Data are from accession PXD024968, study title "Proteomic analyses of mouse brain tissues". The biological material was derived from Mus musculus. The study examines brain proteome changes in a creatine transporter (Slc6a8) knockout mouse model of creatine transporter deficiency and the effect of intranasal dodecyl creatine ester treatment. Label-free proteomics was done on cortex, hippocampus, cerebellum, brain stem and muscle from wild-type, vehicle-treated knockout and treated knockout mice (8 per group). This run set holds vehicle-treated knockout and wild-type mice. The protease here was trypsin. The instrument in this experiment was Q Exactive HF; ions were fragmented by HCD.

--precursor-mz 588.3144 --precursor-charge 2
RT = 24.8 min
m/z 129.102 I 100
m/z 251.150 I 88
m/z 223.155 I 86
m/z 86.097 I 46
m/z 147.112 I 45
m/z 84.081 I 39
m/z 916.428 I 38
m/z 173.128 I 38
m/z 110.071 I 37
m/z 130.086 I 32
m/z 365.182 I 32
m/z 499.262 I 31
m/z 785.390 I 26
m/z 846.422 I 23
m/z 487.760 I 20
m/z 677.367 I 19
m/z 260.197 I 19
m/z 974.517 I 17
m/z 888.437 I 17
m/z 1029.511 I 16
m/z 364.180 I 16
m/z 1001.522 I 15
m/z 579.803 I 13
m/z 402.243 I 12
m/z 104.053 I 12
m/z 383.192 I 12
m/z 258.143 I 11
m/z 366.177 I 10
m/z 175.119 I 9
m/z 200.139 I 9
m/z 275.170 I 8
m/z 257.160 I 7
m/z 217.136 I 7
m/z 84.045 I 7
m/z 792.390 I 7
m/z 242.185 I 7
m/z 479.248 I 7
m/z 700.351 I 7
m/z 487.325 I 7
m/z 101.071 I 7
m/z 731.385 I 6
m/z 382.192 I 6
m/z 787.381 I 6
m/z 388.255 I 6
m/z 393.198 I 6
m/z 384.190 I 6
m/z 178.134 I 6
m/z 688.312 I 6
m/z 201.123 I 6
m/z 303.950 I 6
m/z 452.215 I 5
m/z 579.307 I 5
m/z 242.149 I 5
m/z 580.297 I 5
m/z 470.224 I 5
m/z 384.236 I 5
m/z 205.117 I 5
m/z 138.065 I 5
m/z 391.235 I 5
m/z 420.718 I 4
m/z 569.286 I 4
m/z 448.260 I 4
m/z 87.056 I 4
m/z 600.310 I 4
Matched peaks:
* 84.05 = Imm-Q-NH3
* 84.08 = Imm-K-NH3
* 86.10 = Imm-L/I
* 87.06 = a1
* 101.07 = Imm-Q
* 104.05 = Imm-M
* 129.10 = y1-H2O
* 130.09 = y1-NH3
* 147.11 = y1
* 200.14 = a2
* 242.19 = y2-H2O
* 260.20 = y2
* 384.19 = b7-H2O^2
* 384.24 = b3
* 391.24 = y3
* 393.20 = b7^2
* 448.26 = y4
* 499.26 = b4
* 579.31 = precursor-H2O^2
* 579.80 = precursor-NH3^2
* 600.31 = b5
* 677.37 = y6
* 785.39 = b7
* 792.39 = y7
* 888.44 = a8
* 916.43 = b8
* 1001.52 = a9
* 1029.51 = b9
Sequence: NLRN(+0.98)TQGMLK 0.99
Modifications: deamidation on N4 | Formula: C48H86N16O16S | Calculated monoisotopic mass: 1174.6128 Da | Precursor mass error: +1.2 ppm | Bond coverage: 7 of 9 | Protein match: Myosin-4 (Myh4, Q5SX39) | Taxon: Mus musculus | Observed mass: 1174.614 Da